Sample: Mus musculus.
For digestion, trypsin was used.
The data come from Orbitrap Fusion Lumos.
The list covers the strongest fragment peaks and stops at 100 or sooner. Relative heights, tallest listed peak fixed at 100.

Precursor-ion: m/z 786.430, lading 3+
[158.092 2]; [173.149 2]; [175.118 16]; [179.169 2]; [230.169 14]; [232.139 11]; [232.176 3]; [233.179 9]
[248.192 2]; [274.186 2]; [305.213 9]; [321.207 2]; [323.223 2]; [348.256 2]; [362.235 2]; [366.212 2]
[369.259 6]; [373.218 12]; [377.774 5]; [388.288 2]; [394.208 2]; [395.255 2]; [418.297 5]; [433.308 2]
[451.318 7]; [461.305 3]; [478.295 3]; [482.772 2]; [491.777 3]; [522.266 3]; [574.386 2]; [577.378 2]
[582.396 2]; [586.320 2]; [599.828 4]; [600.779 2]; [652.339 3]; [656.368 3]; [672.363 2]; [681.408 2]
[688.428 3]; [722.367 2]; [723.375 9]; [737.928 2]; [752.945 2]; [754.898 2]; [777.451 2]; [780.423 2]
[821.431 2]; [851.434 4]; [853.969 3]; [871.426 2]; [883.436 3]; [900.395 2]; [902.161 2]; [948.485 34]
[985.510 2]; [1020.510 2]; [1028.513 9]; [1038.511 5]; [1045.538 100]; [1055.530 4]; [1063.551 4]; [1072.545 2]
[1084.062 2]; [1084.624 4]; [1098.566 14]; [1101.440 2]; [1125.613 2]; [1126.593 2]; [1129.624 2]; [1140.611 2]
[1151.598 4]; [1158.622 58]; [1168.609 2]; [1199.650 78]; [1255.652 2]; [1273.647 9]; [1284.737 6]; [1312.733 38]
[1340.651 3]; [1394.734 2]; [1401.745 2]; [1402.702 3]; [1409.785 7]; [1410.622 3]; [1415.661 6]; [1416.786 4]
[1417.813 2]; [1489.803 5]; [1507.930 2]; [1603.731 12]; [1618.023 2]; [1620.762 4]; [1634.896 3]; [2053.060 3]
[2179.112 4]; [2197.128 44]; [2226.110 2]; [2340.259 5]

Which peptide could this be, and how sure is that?
[+304.2071]-K[+304.2071]W[+31.9898]EDLPPQAQSYVR
Match confidence: strong, 90%
Other candidates: none close

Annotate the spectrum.
y1 = 175.118, y2 = 274.186, y5 = 652.339, y6 = 723.375, y7 = 851.434, y8 = 948.485, y9 = 1045.538, y10 = 1158.622, y11 = 1273.647, y12 = 1402.702, y13 = 1620.762, b1(2+) = 369.259, b2(2+) = 478.295, b3 = 1084.624, b4 = 1199.650, b5 = 1312.733, b6 = 1409.785, b8 = 1634.896, y1-NH3 = 158.092, y9-NH3 = 1028.513, y10-H2O = 1140.611, y13-NH3 = 1603.731, b7-NH3 = 1489.803, a5 = 1284.737, p-H2O(3+) = 780.423, internal-PPQA = 394.208, internal-PPQAQ = 522.266, whole tag = 305.213

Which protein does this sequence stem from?
Adenylosuccinate synthetase isozyme 1 (Adss1, P28650), residues 418 to 431.

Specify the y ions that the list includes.
y1, y2, y5, y6, y7, y8, y9, y10, y11, y12 and y13.

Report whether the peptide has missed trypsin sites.
Missed cleavages: 1; C-terminal to K1.

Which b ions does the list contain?
b1, b2, b3, b4, b5, b6 and b8.